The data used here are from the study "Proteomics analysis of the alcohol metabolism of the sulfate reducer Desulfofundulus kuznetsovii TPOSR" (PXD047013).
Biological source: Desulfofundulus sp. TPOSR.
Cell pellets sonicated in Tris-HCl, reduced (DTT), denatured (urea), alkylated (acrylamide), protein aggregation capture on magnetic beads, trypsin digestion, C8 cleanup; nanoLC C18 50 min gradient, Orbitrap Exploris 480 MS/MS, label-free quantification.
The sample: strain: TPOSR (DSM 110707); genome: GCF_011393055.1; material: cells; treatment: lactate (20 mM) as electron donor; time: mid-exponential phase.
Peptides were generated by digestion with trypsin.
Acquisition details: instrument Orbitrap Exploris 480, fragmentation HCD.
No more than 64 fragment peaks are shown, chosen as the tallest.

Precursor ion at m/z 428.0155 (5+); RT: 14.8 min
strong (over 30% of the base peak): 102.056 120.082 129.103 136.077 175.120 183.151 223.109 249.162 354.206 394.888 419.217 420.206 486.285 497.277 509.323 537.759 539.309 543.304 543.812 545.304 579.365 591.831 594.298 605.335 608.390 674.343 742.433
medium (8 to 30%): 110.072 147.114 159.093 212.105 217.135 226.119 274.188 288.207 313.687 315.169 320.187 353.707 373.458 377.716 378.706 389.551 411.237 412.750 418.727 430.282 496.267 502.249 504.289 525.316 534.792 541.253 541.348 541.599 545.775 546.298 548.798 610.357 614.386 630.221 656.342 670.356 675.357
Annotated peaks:
- y(1) +R, 175.120
- y(6)^2+, 320.187
- y(8)^2+ +GK, 412.750
- y(9)^2+ +F, 486.285
- y(10)^2+ +N, 543.304
- y(11)^2+ +P, 591.831
- y(11)^3+, 394.888
- b(5), 630.221
- y(10)-NH3^2+, 534.792
- E immonium, 102.056
- H immonium, 110.072
- F immonium, 120.082
Assignment: SM(+15.99)HEEPQVPNFGKPGRGPR - 0.90
Matched intensity: 22% | Neutral mass: 2135.041 Da | Stretches of unproven order: S1-E5, P6-V8, G12-K13, P14-P18